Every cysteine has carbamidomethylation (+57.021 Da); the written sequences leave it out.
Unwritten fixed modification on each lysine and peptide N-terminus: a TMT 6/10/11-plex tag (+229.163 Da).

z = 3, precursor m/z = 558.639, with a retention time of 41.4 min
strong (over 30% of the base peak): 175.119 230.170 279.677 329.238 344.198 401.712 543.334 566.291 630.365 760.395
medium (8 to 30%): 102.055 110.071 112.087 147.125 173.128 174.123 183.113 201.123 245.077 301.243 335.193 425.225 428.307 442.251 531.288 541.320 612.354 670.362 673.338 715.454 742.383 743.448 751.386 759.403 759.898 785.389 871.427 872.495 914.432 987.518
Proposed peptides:
- VVDSIEDEVQRR | high
Chemical formula: C67[13C]4H121N20[15N]O25 | Calculated mass: 1672.8947 Da | Intensity explained: 83% | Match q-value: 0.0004 | Precursor neutral mass: 1672.895 Da
Identified fragments:
| m/z | ion |
|---|---|
| 175.12 | y1 |
| 279.68 | y4(2+) |
| 344.20 | y5(2+) |
| 401.71 | y6(2+) |
| 566.29 | y9(2+) |
| 673.34 | y11(2+) |
| 329.24 | b1 |
| 428.31 | b2 |
| 543.33 | b3 |
| 630.37 | b4 |
| 743.45 | b5 |
| 872.50 | b6 |
| 987.52 | b7 |
| 442.25 | y3-17 |
| 541.32 | y4-17 |
| 670.36 | y5-17 |
| 335.19 | y5-18(2+) |
| 785.39 | y6-17 |
| 914.43 | y7-17 |
| 612.35 | b4-18 |
| 301.24 | a1 |
| 715.45 | a5 |
| 173.13 | int SI-28 |
| 183.11 | int SI-18 |
| 201.12 | int SI |
| 245.08 | int ED |
| 102.06 | immonium E |
| 112.09 | immonium R-17 |
| 230.17 | whole tag |

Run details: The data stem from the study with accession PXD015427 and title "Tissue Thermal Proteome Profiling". The biological material was derived from Rattus norvegicus. The peptides come from proteins digested with trypsin. MS/MS on Q Exactive, fragmentation by HCD.